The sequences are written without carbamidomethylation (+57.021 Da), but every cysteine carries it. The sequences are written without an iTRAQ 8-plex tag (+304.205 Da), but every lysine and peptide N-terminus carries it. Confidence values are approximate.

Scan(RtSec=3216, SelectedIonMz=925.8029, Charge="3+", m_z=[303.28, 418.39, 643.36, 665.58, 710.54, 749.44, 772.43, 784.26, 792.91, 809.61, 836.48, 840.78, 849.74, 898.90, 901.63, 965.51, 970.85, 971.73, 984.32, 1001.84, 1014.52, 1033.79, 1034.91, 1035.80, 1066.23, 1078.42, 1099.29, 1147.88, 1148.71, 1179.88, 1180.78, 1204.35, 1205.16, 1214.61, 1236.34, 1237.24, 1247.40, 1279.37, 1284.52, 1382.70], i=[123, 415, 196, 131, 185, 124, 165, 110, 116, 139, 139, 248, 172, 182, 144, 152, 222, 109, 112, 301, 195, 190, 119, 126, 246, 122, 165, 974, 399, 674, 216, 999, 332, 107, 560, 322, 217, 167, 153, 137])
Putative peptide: IYEVYSRNPASLLEEQM[Oxidation]EGAR [99%]
Modifications: oxidation on M17 | Chemical formula: C113[13C]7H191N32[15N]O40S | Bonds covered: 11 of 20 | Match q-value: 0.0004 | Protein match: Rho guanine nucleotide exchange factor 11 (Arhgef11, F1LQS9) | Residues: 228-248 | Measured neutral mass: 2774.387 Da
Peak assignments: y3 303.28, b1 418.39, b8 2+ 665.58, b3 710.54, b10 2+ 749.44, b11-H2O 2+ 784.26, b11 2+ 792.91, b4 809.61, y7 836.48, b12-H2O 2+ 840.78, b12 2+ 849.74, y8 965.51, b14 2+ 970.85, y17 2+ 984.32, y18 2+ 1033.79, y9 1078.42, b16 2+ 1099.29, y20 2+ 1179.88

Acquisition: The sample under study is from Rattus rattus. Recorded for this sample: material: INS-1E insulinoma cells; strain: INS-1E. Digest: trypsin. Setup: LTQ Orbitrap Velos, CID. Fragments were measured at unit resolution, so match them within 0.5 m/z.